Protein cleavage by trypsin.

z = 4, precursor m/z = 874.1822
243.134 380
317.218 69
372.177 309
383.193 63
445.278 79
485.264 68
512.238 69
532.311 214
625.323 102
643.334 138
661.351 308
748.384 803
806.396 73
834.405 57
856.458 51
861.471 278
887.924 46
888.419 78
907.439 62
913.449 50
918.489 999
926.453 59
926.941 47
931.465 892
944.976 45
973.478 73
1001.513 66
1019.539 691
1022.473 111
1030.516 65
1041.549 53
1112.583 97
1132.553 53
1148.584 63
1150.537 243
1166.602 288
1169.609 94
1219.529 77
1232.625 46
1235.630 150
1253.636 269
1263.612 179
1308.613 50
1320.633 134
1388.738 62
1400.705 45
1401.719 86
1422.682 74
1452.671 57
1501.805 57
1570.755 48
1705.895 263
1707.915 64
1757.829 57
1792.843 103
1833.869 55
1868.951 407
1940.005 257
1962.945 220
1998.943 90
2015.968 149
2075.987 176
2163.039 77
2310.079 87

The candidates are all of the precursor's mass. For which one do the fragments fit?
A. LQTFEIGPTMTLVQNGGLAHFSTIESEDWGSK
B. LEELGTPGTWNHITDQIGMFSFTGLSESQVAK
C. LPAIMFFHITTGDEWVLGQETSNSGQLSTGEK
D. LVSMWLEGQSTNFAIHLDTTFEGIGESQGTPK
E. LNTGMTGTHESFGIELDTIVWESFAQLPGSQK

Choice B (LEELGTPGTWNHITDQIGMFSFTGLSESQVAK).

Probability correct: 99%
Peak identities:
y3	317.218
y4	445.278
y5	532.311
y6	661.351
y7	748.384
y8	861.471
y9	918.489
y10	1019.539
y11	1166.602
y12	1253.636
y13	1400.705
b2	243.134
b3	372.177
b4	485.264
b6	643.334
b16	1792.843
b18	1962.945
y12-H2O	1235.630
y15-H2O	1570.755
b6-H2O	625.323
b16-H2O^2+	887.924
b16-NH3^2+	888.419
b18-NH3^2+	973.478
b19-H2O	2075.987
b21-H2O	2310.079
b24-NH3^2+	1308.613